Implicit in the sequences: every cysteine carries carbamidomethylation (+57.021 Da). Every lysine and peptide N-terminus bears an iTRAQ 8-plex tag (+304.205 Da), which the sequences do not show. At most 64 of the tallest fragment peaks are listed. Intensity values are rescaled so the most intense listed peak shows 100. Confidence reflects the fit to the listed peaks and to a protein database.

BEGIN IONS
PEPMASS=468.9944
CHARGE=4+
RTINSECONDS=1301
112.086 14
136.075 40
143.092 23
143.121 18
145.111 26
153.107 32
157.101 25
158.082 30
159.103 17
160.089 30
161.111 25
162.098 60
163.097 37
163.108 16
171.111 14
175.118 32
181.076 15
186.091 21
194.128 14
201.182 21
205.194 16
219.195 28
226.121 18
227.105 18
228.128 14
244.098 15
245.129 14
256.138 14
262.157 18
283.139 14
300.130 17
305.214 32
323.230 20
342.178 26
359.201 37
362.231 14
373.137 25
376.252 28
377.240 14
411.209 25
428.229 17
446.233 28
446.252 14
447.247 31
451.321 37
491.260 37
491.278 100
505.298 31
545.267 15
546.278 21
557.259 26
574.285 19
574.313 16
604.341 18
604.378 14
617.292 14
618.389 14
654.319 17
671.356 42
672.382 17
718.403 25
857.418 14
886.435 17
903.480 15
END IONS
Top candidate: ADLNQGIGEPQSPSR
Confidence: near certain, 99%
Modified residues: only the fixed ones; Molecular formula: C71[13C]7H129N24[15N]O28; Mass error: -8.5 ppm; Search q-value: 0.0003; Observed mass: 1871.948 Da; Stretches of unproven order: L3-N4, Q5-G6, G8-E9, P13-S14
Assigned peaks: 112.086 (R-17 immonium), 175.118 (y1), 300.130 (internal-NQG), 305.214 (tag ion), 342.178 (y3-17), 359.201 (y3), 376.252 (b1), 428.229 (y4-18), 446.233 (y4), 491.278 (b2), 557.259 (y5-17), 574.285 (y5), 654.319 (y6-17), 671.356 (y6), 718.403 (b4), 857.418 (y8), 903.480 (b6)

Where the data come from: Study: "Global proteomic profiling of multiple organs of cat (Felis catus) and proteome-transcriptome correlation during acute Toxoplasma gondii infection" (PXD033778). Source species: Felis catus. Sample conditions: time: 7 days post-infection. The proteins had been digested by trypsin. The spectra were recorded on TripleTOF 5600.